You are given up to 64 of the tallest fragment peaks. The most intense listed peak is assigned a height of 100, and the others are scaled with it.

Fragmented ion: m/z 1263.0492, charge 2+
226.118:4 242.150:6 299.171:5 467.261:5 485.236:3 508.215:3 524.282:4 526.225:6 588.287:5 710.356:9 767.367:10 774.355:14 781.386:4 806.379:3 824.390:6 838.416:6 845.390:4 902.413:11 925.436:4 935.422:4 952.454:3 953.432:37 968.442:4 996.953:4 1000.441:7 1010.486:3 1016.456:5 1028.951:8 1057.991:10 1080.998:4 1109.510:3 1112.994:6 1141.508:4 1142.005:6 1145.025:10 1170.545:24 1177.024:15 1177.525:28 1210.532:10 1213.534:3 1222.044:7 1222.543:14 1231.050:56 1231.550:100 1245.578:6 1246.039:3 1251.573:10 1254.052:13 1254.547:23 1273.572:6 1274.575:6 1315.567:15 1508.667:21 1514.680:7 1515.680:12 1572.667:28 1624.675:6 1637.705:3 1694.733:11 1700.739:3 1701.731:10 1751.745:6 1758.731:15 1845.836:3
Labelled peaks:
y(7) 774.36
y(8) +A 845.39
y(9) +G 902.41
y(10) +N 1016.46
y(13) +P[Oxidation]GE 1315.57
y(16) +P[Oxidation]GS 1572.67
y(18) +GE 1758.73
y(20)^2 +P[Oxidation]K 1000.44
y(21)^2 +G 1028.95
y(23)^2 +PA 1112.99
y(24)^2 +G 1141.51
y(25)^2 +A 1177.02
b(7) 526.23
b(9) +P[Oxidation]K 767.37
b(10) +G 824.39
b(11) +E 953.43
b(14) +P[Oxidation]GS 1210.53
b(20) 1751.75
y(7)-CH4SO 710.36
y(9)-CH4SO 838.42
y(10)-CH4SO 952.45
y(13)-CH4SO 1251.57
y(16)-CH4SO 1508.67
y(17)-CH4SO 1637.71
y(18)-CH4SO 1694.73
y(20)-CH4SO^2 968.44
y(21)-CH4SO^2 996.95
y(23)-CH4SO^2 1081.00
y(24)-CH4SO^2 1109.51
y(25)-CH4SO^2 1145.03
b(7)-H2O 508.22
b(10)-H2O 806.38
b(11)-H2O 935.42
a(11) 925.44
prec-CH4SO^2 1231.05
prec-H2O^2 1254.05
prec-NH3^2 1254.55
int(AGP) 226.12
int(GP[Oxidation]K) 299.17
int(PAGP[Oxidation]K) 467.26
int(PAGP[Oxidation]KG) 524.28
y(24)^2 13C 1142.01
y(25)^2 13C 1177.53
prec-CH4SO^2 13C 1231.55
Interpretation: GDAGPAGP[Oxidation]KGEP[Oxidation]GSP[Oxidation]GENGAP[Oxidation]GQM[Oxidation]GPR [uncertain, 55%]; else GDAGPAGP[Oxidation]KGEP[Oxidation]GSP[Oxidation]GENGAP[Oxidation]GQMGP[Oxidation]R [outside chance, 15%]
Observed mass: 2524.084 Da

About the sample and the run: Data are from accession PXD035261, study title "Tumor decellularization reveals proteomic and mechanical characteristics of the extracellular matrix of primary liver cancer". Taxon: Homo sapiens. Digestion enzyme: trypsin. The peptide ions were fragmented by HCD; the mass spectrometer was Orbitrap Fusion Lumos.